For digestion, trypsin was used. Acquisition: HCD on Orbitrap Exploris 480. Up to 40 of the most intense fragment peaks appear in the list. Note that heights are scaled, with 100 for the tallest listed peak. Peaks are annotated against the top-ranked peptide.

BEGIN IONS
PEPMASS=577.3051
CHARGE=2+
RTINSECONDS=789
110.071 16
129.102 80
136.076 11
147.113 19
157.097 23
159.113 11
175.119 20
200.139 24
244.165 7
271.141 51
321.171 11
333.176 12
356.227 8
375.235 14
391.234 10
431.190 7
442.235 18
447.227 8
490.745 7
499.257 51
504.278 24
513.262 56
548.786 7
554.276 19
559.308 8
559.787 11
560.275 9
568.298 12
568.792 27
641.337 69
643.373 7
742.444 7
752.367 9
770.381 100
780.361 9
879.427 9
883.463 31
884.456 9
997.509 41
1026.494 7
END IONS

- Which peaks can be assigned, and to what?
  770.381  y6
129.102  a2
641.337  y5
513.262  b5
271.141  b3
499.257  y8++
997.509  y8
883.463  y7
568.792  prec-NH3++
504.278  y4
157.097  b2
175.119  y1
442.235  y7++
110.071  Imm-H
375.235  y3
568.298  prec-H2O++
321.171  y5++
752.367  y6-H2O
548.786  y9++
490.745  y8-NH3++

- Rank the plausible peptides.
  * GVNIEHETVR: 99%